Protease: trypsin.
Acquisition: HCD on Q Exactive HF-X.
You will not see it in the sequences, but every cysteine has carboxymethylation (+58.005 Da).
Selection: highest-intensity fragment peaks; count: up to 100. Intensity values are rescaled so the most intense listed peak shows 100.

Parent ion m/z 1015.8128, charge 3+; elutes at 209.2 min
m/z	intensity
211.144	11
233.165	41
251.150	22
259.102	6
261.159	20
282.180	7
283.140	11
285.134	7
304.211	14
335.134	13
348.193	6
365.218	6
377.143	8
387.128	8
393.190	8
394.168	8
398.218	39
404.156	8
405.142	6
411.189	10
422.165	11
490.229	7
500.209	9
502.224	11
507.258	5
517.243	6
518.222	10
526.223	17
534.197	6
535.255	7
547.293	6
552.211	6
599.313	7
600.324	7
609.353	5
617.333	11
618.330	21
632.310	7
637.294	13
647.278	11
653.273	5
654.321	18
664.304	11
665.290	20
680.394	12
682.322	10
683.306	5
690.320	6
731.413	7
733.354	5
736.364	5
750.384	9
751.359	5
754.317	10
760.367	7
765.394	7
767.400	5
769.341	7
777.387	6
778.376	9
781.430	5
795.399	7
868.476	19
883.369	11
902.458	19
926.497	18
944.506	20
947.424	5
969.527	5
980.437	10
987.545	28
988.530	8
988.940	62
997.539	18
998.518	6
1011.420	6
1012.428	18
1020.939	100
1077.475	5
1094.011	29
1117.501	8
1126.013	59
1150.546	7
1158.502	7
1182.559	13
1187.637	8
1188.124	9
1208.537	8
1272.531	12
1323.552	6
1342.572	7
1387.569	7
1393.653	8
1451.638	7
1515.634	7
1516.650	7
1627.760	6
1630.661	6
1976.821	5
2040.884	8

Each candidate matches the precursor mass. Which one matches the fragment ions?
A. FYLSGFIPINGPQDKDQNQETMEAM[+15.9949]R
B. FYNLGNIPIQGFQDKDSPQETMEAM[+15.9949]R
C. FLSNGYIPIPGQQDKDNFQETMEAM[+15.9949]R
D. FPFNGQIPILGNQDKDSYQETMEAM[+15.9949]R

(C)

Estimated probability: 0.95
Not ruled out: FLSNGYIPIPGQQDKDNFQETM[+15.9949]EAMR (prob. 0.05)
Fragment assignments for the leading candidate: 233.165 a2, 259.102 int. SNG, 261.159 b2, 283.140 int. PGQ, 335.134 int. NGY, 348.193 b3, 365.218 int. PIPG, 377.143 int. DNF, 393.190 y3, 422.165 int. SNGY, 502.224 b5-NH3, 526.223 int. PGQQD, 653.273 y5, 654.321 a6, 664.304 b6-H2O, 665.290 b6-NH3, 682.322 b6, 690.320 y6-CH4SO, 754.317 y6, 777.387 b7-H2O, 778.376 b7-NH3, 795.399 b7, 883.369 y7, 947.424 y8-CH4SO, 987.545 b9-H2O, 988.530 b9-NH3, 988.940 y17-CH4SO^2, 1011.420 y8, 1012.428 y17-NH3^2, 1020.939 y17^2, 1077.475 y18^2, 1094.011 y19-CH4SO^2, 1117.501 y19-NH3^2, 1126.013 y19^2, 1150.546 y20-CH4SO^2, 1158.502 y9, 1182.559 y20^2, 1208.537 y10-CH4SO, 1272.531 y10, 1323.552 y11-CH4SO, 1387.569 y11, 1515.634 y12, 1516.650 y12 13C, 1630.661 y13, 2040.884 y17